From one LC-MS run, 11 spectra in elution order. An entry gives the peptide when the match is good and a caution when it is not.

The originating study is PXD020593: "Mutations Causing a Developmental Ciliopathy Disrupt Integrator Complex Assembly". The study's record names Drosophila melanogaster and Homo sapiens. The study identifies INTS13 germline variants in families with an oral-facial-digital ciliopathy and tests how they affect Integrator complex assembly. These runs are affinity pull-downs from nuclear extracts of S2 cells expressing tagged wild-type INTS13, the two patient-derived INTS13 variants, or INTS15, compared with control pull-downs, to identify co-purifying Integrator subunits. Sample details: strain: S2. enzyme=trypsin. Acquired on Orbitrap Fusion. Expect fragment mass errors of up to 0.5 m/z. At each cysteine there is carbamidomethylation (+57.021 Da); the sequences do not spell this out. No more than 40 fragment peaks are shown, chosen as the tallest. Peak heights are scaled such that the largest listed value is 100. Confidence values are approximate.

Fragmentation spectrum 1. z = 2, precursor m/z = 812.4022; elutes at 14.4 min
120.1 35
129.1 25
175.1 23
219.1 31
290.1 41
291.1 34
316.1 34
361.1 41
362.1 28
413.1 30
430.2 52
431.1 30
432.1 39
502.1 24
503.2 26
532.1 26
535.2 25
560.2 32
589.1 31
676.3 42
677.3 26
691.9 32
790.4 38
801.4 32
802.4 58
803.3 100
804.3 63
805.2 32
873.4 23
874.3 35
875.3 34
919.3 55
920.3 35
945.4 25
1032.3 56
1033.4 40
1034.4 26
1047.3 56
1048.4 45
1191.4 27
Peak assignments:
129.1  y1-H2O+
361.1  b4-H2O+
502.1  y4-NH3+
535.2  b6+
691.9  y13++
803.3  precursor-H2O++
Top hit: LGAHGVLPSDASDQEK [0.60]; or none of these [0.40]

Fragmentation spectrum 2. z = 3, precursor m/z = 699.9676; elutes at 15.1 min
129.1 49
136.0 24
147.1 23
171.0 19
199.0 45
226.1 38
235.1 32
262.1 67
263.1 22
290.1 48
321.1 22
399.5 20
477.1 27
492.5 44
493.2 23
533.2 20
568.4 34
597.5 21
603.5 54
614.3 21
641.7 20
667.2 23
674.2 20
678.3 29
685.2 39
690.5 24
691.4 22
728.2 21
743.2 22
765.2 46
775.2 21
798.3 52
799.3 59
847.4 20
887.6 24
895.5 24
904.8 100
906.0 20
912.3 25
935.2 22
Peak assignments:
129.1  y1-H2O+
147.1  y1+
262.1  a2+
290.1  b2+
641.7  y11++
674.2  y6+
685.2  b6-H2O+
775.2  y7+
798.3  b7-H2O+
799.3  b7-NH3+
847.4  y15-H2O++
904.8  y16++
935.2  y8+
Top hit: CEPQTSLTDMCTTHTSTK [0.90]
Elemental formula: C82H136N24O34S3 | Precursor error: -0.2 ppm

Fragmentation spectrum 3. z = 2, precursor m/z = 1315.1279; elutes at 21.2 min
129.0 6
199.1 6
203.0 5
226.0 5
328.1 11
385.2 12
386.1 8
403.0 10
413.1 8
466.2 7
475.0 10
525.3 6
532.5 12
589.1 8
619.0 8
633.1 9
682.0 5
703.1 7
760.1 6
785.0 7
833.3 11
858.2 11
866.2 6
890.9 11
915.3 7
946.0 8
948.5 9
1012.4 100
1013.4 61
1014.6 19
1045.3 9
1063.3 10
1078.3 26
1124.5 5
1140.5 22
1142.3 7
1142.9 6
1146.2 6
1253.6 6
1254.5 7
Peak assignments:
129.0  y1-H2O+
199.1  b2-H2O+
385.2  y3-H2O+
403.0  y3+
475.0  b4+
619.0  b6+
633.1  y5+
833.3  y15++
858.2  y7+
890.9  y16++
915.3  y8+
948.5  y17++
1012.4  y9+
1013.4  y9+ isotope
1045.3  b10-H2O+
1063.3  b10+
1078.3  y20++
1140.5  y10+
1142.3  y21++
1146.2  b11-H2O+
1253.6  y11+
Top hit: DTEESGDDDVTIVLKPGPQTEQQK [0.99]
Elemental formula: C109H177N29O46 | Precursor error: +0.4 ppm

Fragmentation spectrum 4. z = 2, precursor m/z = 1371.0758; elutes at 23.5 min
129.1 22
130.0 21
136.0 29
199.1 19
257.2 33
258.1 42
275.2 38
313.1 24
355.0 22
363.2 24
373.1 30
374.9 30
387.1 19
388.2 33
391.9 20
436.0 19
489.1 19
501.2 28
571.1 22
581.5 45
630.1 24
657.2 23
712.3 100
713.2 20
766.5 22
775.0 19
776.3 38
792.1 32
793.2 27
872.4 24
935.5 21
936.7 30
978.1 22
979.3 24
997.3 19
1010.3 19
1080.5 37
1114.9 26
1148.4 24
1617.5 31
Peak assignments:
129.1  y1-H2O+
136.0  Imm-Y
257.2  y2-H2O+
258.1  y2-NH3+
275.2  y2+
388.2  y3+
501.2  y4+
712.3  y6+
713.2  y6+ isotope
872.4  y7+
979.3  b9-NH3+
Top hit: GYTSADNTWEPEENCDCPNLIQK [0.60]; or none of these [0.40]

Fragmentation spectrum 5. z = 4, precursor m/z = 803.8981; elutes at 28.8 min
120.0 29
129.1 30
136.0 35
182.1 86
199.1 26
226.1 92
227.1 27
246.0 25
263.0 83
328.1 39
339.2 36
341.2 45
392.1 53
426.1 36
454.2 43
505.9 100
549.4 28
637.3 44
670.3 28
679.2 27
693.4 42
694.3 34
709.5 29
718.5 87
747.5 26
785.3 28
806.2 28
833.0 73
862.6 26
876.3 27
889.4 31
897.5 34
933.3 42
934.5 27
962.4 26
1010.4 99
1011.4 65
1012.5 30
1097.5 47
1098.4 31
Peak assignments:
129.1  y1-H2O+
246.0  b2-NH3+
263.0  b2+
392.1  b3+
505.9  y9++
549.4  y10++
670.3  y6+
718.5  y13++
785.3  y7+
833.0  b14++
889.4  b15++
1010.4  y9+
1011.4  y9+ isotope
1097.5  y10+
1098.4  y10+ isotope
Top hit: DM(ox)EPLGWIHTQPNELPQLSPQDITTHAK [0.90]
Elemental formula: C141H218N38O46S | Precursor error: +0.8 ppm

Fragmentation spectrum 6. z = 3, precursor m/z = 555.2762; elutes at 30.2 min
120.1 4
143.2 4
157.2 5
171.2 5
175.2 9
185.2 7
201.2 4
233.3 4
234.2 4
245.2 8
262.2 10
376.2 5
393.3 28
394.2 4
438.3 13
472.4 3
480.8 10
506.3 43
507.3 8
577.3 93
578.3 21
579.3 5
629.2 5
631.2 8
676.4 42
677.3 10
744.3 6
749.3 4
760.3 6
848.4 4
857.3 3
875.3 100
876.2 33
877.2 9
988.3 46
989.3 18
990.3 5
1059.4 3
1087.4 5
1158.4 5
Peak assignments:
157.2  y1-H2O+
175.2  y1+
245.2  y2-NH3+
262.2  y2+
376.2  y3-NH3+
393.3  y3+
394.2  y3+ isotope
438.3  b7++
506.3  y4+
507.3  y4+ isotope
577.3  y5+
578.3  y5+ isotope
631.2  b5+ or y11++
676.4  y6+
677.3  y6+ isotope
760.3  b6+
857.3  b7-H2O+
875.3  b7+
876.2  b7+ isotope
988.3  b8+
989.3  b8+ isotope
1087.4  b9+
1158.4  b10+
Top hit: MDRLDEDIVALMSR [0.99]
Elemental formula: C68H118N20O24S2 | Precursor error: -0.1 ppm

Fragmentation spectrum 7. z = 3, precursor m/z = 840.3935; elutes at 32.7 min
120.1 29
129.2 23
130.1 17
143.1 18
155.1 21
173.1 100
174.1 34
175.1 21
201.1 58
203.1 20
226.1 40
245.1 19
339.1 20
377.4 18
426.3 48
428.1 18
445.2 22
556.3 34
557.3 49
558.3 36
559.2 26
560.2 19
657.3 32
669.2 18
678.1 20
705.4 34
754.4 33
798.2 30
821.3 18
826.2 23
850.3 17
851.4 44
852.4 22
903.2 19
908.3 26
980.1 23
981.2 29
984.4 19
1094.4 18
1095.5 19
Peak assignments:
201.1  a2+
426.3  y9++
445.2  y5-H2O+
560.2  y6+
657.3  y7+
669.2  y14++
754.4  y8+
850.3  b7-H2O+
851.4  y9+
852.4  y9+ isotope
908.3  y10+
1094.4  y12+
Top hit: IDEEYMSLMAELGEGPPPPSASAK [0.90]
Elemental formula: C109H171N25O39S2 | Precursor error: -0.8 ppm

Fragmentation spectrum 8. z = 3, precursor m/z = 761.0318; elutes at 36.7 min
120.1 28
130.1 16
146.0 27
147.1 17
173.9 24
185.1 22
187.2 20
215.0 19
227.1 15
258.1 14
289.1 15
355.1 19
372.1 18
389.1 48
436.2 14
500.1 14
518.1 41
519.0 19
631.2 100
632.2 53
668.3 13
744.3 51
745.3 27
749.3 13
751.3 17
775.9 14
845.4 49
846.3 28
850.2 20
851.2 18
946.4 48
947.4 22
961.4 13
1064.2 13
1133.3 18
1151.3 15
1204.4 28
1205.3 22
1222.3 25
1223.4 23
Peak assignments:
120.1  Imm-F
146.0  a1+
173.9  b1+
258.1  y2-NH3+
289.1  b2+
372.1  y3-NH3+
389.1  y3+
436.2  b3+
500.1  y4-H2O+
518.1  y4+
519.0  y4+ isotope
631.2  y5+
632.2  y5+ isotope
668.3  b11++
744.3  y6+
745.3  y6+ isotope
775.9  y14-H2O++
845.4  y7+
846.3  y7+ isotope
850.2  b6+
946.4  y8+
947.4  y8+ isotope
1133.3  b9-H2O+
1151.3  b9+
1204.4  b10-H2O+
1205.3  b10-H2O+ isotope
1222.3  b10+
1223.4  b10+ isotope
Top hit: (ac)-MDFNYHVDSALTTLLENQK [0.99]
Elemental formula: C100H153N25O34S | Precursor error: +0.1 ppm

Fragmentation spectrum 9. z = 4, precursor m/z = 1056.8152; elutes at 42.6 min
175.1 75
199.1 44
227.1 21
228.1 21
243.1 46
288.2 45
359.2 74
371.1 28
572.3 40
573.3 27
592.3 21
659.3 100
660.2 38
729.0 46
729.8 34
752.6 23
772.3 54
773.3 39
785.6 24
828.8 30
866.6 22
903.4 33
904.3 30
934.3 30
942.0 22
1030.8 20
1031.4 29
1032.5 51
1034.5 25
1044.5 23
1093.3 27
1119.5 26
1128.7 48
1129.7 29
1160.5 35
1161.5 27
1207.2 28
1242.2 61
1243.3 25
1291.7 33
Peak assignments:
175.1  y1+
199.1  a2+
227.1  b2+
288.2  y2+
359.2  y3+
572.3  y5+
659.3  y6+
660.2  y6+ isotope
772.3  y7+
903.4  y8+
934.3  b18++
1031.4  y9+
1034.5  b20++
1160.5  y10+
1161.5  y10+ isotope
1291.7  b25++
Top hit: LLPTIAAALQRPADDHLAAEDLDAVQLELEQMLSNVALR [0.90]
Elemental formula: C184H307N51O60S | Precursor error: +1.3 ppm

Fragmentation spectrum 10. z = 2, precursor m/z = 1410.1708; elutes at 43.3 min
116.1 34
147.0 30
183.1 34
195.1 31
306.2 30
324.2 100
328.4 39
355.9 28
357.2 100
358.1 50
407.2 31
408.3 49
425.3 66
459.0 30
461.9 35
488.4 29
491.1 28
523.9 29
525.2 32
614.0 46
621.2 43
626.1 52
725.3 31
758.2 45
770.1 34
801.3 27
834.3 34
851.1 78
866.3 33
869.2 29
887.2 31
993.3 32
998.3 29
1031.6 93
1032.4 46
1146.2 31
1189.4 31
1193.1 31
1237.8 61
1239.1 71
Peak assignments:
147.0  y1+
357.2  y3+
758.2  y6+
770.1  b7+
869.2  b8+
887.2  y7+
1031.6  y9+
1032.4  y9+ isotope
1237.8  y21++
Top hit: ETDPPETVQSWIEYLSGETWNPLK [0.90]
Elemental formula: C128H187N29O43 | Precursor error: -2.4 ppm

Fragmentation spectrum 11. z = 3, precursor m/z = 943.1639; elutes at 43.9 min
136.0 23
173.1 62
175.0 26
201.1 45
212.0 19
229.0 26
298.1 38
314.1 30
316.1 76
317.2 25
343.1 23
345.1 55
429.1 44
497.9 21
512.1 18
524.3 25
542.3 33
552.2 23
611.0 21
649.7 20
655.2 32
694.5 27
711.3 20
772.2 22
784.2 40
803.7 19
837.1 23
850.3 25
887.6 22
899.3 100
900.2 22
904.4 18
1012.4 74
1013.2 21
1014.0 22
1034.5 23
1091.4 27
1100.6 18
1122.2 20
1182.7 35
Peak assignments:
136.0  Imm-Y
173.1  a2+
175.0  y1+
201.1  b2+
298.1  b3-H2O+
316.1  b3+
345.1  y3+
429.1  b4+
524.3  b5-H2O+
542.3  b5+
655.2  y5+
784.2  y6+
899.3  y7+
900.2  y7+ isotope
1012.4  y8+
1013.2  y8+ isotope
1014.0  b19-H2O++ or b19-NH3++
1182.7  y10+
Top hit: SIDLLSPLATQLTYEGLIDEFYGIR [0.90]
Elemental formula: C130H203N29O41 | Precursor error: +0.3 ppm